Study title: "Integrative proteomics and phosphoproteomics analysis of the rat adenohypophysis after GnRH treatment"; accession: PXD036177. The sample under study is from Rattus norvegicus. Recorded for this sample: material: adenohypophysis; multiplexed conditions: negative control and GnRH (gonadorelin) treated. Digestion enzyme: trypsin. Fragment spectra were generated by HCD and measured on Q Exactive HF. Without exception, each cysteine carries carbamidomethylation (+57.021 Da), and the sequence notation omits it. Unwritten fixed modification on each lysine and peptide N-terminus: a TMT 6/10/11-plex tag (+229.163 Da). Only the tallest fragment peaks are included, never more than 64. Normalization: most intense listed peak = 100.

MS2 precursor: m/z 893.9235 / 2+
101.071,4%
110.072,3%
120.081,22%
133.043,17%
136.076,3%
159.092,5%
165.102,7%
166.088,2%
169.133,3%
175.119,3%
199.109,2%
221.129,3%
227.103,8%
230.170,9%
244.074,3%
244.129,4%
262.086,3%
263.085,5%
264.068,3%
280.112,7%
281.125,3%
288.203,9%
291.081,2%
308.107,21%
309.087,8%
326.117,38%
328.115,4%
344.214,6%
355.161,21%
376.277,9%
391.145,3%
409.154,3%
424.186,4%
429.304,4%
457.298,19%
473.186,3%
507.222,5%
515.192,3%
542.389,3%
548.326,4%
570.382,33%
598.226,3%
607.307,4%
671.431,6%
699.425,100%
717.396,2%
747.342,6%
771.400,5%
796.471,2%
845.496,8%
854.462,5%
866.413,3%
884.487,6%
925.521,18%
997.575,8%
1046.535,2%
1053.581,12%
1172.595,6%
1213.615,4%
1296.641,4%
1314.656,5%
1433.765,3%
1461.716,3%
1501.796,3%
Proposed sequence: NLIEPEQCTFCF 0.99
PTMs: only the fixed ones | Molecular formula: C76[13C]4H120N17[15N]O24S2 | Error: +3.1 ppm | Matched intensity: 71% | Neutral mass: 1785.832 Da
Fragment matches:
- immonium Q, 101.071
- immonium F, 120.081
- immonium C(cam), 133.043
- y1+, 166.088
- internal EP-CO, 199.109
- internal EP, 227.103
- intact tag, 230.170
- internal CT-H2O, 244.074
- internal CT, 262.086
- y2-H2O+, 308.107
- y2+, 326.117
- b1+, 344.214
- internal PEQ, 355.161
- internal CTF-H2O, 391.145
- internal CTF, 409.154
- a2+, 429.304
- b2+, 457.298
- y3+, 473.186
- internal PEQC, 515.192
- a3+, 542.389
- b3+, 570.382
- a4+, 671.431
- b4+, 699.425
- b5+, 796.471
- b6+, 925.521
- b7+, 1053.581
- b8+, 1213.615
- b9-H2O+, 1296.641
- b9+, 1314.656
- b10+, 1461.716